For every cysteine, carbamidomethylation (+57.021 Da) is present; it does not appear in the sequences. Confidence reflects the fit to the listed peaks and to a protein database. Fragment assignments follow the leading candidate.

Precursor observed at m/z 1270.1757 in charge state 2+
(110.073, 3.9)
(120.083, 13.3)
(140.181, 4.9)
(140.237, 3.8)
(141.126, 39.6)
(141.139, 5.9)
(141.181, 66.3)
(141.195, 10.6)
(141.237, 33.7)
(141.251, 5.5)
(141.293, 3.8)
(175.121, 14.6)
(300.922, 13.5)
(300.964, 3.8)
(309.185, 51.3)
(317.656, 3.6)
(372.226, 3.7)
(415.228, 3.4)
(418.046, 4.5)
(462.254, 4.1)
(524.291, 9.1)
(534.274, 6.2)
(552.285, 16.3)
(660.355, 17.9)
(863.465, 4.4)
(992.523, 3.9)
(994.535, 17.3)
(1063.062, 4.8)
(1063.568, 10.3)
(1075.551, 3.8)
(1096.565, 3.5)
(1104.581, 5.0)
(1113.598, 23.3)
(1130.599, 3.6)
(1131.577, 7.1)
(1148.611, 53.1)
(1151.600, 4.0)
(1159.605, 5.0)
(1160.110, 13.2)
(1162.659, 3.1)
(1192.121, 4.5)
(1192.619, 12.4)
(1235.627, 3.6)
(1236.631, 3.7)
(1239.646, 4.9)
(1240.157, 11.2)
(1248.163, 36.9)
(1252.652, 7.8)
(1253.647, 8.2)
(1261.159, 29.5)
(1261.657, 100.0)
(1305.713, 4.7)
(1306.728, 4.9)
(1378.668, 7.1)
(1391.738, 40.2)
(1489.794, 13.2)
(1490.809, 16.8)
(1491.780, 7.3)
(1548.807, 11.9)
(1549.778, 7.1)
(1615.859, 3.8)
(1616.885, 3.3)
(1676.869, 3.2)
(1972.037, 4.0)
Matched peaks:
| m/z | ion |
|---|---|
| 175.121 | y1+ +R |
| 462.254 | y3+ +WT |
| 660.355 | y5+ +PT |
| 1148.611 | y9+ |
| 1676.869 | y14+ |
| 994.535 | y17++ +PTL |
| 1063.062 | y18++ +H |
| 1113.598 | y19++ +T |
| 415.228 | b4+ |
| 552.285 | b5+ +H |
| 863.465 | b8+ +PTL |
| 1162.659 | b11+ +TVV |
| 1391.738 | b13+ +ND |
| 1130.599 | y9-H2O+ |
| 1131.577 | y9-NH3+ |
| 1104.581 | y19-H2O++ |
| 534.274 | b5-H2O+ |
| 524.291 | a5+ |
| 1261.159 | prec-H2O++ |
| 1261.657 | prec-NH3++ |
| 110.073 | imm(H) |
| 120.083 | imm(F) |
| 1063.568 | y18++ isotope |
Leading candidate: LAETHPTLTVVNDQFGRPTWTR
How sure: strong
Formula: C113H175N33O34
Monoisotopic mass: 2538.2979 Da
Mass error: +15.3 ppm
Intensity explained: 46%
Species: Carnobacterium divergens
Precursor neutral mass: 2538.337 Da

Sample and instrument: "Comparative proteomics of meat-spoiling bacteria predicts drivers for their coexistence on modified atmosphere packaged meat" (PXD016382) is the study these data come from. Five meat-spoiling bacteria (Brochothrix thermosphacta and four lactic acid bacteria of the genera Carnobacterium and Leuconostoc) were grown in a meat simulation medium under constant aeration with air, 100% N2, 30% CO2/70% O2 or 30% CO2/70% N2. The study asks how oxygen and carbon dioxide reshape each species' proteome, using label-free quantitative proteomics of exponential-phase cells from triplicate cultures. Sample conditions: material: bacterial cells; medium: meat simulation medium; time: exponential growth phase. Cleavage enzyme: trypsin. The fragmentation method was HCD, and the measurements were made on Q Exactive HF-X.